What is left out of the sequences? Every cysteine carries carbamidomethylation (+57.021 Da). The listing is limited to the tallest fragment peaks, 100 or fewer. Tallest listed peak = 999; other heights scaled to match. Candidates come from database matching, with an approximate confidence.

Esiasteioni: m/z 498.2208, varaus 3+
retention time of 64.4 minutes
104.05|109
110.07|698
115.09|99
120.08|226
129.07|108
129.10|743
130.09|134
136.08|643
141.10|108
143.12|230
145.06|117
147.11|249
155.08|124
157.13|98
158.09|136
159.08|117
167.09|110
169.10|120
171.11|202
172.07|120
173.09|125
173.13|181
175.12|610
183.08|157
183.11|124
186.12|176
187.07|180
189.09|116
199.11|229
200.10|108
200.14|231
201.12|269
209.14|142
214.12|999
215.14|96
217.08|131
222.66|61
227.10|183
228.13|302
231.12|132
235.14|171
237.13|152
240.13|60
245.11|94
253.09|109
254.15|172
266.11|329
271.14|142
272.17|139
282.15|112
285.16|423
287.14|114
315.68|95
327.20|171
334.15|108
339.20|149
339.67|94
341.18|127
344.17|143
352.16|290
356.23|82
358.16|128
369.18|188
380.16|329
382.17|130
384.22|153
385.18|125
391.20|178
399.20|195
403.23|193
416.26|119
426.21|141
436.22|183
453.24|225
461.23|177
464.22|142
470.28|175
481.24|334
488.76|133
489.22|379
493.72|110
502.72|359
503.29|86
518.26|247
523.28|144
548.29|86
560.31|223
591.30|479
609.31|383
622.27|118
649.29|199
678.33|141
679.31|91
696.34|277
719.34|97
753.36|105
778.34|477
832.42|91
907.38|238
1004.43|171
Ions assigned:
y1: 175.12
y3: 403.23
y4: 518.26
y5: 649.29
y6: 778.34
y7: 907.38
y8: 1004.43
y8²⁺: 502.72
b2: 237.13
b3: 352.16
b4: 489.22
b4²⁺: 245.11
b6²⁺: 358.16
y1-NH3: 158.09
y2-NH3: 287.14
y8-H2O²⁺: 493.72
b3-H2O: 334.15
a2: 209.14
a4: 461.23
immonium M: 104.05
immonium H: 110.07
Proposed sequence: HVDHPEEMDVER [99%]
Modified residues: none
Formula: C61H93N19O23S
Calculated mass: 1491.6412 Da
Precursor mass error: -0.4 ppm
Share of listed intensity explained: 26%
Backbone bonds with an ion: 9 of 11
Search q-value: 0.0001
Neutral mass: 1491.641 Da
Residues the ladder does not order: H1-V2, V10-E11

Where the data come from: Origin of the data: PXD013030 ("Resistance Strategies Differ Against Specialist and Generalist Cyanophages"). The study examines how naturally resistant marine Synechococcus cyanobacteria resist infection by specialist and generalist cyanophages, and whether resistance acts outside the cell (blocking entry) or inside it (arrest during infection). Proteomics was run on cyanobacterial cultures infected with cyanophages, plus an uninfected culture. Sample conditions: organism: Synechococcus; treatment: cyanophage infection. Protease used: trypsin. The peptide ions were fragmented by HCD; the mass spectrometer was Q Exactive.